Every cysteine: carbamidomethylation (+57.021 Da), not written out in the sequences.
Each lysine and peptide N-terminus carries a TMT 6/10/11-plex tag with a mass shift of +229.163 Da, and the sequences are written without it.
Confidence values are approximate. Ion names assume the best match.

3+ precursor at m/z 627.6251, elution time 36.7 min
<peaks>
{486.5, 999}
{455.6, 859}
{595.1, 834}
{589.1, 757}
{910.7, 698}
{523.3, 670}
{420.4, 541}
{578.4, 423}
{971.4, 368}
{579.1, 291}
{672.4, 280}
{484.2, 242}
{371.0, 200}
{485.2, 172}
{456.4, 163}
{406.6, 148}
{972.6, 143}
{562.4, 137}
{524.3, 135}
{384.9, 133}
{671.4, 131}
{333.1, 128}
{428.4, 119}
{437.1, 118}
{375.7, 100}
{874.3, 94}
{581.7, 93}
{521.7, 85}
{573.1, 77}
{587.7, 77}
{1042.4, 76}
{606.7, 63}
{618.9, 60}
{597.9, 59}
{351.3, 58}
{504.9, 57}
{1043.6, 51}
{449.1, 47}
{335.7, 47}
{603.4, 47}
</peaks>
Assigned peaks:
| m/z | ion |
|---|---|
| 523.3 | y5 |
| 874.3 | y8 |
| 971.4 | y9 |
| 486.5 | y9²⁺ |
| 1042.4 | y10 |
| 521.7 | y10²⁺ |
| 384.9 | b5²⁺ |
| 420.4 | b6²⁺ |
| 910.7 | b7 |
| 672.4 | y6-H2O |
| 335.7 | b5-H3PO4²⁺ |
| 455.6 | b7²⁺ or b8-H3PO4²⁺ |
| 595.1 | p-H3PO4³⁺ |
| 524.3 | y5 isotope |
| 1043.6 | y10 isotope |
Candidate: RGSS[Phospho]AAAPPSS[Phospho]PPPGR - low; or RGS[Phospho]SAAAPPSS[Phospho]PPPGR - low
The doubt is over which residue is modified.
Observed mass: 1879.853 Da

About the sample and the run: Organism: Mus musculus. The study asks how striatal RasGRP1 contributes to L-DOPA-induced dyskinesia in a 6-hydroxydopamine lesioned mouse model of Parkinson disease. Striatum from wild type and RasGRP1 knockout mice treated with L-DOPA was analysed by TMT-labelled phosphoproteomics, with both genotypes multiplexed in each plex. Sample details: material: striatum; treatment: L-DOPA; extract: phosphopeptide enrichment (Fe-NTA). The proteins underwent trypsin digestion. Recorded with CID fragmentation (instrument: Orbitrap Fusion). Expect fragment mass errors of up to 0.5 m/z.